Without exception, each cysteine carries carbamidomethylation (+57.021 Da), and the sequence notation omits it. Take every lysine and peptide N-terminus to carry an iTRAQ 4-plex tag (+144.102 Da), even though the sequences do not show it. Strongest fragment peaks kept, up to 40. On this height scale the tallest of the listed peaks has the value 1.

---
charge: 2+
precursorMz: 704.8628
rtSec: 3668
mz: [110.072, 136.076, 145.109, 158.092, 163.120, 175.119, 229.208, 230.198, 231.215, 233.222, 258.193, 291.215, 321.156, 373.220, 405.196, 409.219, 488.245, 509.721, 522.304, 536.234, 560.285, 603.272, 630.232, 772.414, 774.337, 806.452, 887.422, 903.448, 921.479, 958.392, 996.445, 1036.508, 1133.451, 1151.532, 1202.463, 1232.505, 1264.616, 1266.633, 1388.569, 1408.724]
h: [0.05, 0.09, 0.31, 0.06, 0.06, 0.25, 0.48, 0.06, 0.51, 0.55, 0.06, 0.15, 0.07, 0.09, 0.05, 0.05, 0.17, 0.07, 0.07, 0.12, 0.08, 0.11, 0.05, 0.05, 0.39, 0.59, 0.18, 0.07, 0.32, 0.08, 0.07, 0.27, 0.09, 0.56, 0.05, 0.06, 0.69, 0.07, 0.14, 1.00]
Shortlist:
- IDDDGNILAYR	0.99
Calculated mass: 1407.7116 Da
Error: -0.4 ppm
Bond coverage: 8 of 10
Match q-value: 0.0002
Stretches of unproven order: G5-N6, A9-Y10
Marked peaks:
  1408.724 prec
  806.452 y7
  1151.532 y10
  774.337 b6
  921.479 y8
  145.109 whole tag
  1036.508 y9
  175.119 y1
  887.422 b7
  488.245 b3
  603.272 b4
  136.076 immonium Y
  373.220 b2
  522.304 y4
  321.156 y2-NH3
  230.198 a1
  258.193 b1
  158.092 y1-NH3
  409.219 y3

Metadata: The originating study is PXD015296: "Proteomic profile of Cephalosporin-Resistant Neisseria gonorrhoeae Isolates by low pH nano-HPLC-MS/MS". Sampled organism(s): Neisseria gonorrhoeae. Experimental condition: material: cells; medium: GC agar; time: 20 h growth; extract: whole-cell lysate, tryptic peptides; itraq channels: reference strain ATCC 49226 (114) and three cephalosporin-resistant clinical isolates (115, 116, 117). The proteins were cleaved with trypsin. Measured on Q Exactive.